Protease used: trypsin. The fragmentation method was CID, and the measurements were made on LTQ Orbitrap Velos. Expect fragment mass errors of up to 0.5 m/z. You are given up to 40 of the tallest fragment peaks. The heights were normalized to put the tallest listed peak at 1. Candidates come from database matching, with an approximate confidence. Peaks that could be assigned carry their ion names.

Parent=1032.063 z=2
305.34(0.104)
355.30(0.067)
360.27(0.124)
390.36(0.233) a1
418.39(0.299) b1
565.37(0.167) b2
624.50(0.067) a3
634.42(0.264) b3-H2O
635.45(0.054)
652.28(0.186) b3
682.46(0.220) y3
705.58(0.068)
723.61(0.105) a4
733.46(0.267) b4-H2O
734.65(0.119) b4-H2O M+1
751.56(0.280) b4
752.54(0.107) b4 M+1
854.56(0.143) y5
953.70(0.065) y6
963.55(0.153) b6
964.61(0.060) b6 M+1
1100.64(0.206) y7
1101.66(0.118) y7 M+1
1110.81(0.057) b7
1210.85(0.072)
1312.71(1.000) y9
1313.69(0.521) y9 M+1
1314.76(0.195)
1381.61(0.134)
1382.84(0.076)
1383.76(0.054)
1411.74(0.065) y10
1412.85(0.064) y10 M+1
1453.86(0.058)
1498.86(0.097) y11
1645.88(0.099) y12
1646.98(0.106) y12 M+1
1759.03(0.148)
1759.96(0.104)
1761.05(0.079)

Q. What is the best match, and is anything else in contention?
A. [iTRAQ8plex]-LFSVPDFVGDAC[Carbamidomethyl]K[iTRAQ8plex] 99%

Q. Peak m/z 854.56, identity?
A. The ion observed at m/z 854.56 is y5. It represents the last 5 residues (GDACK), charge 1+.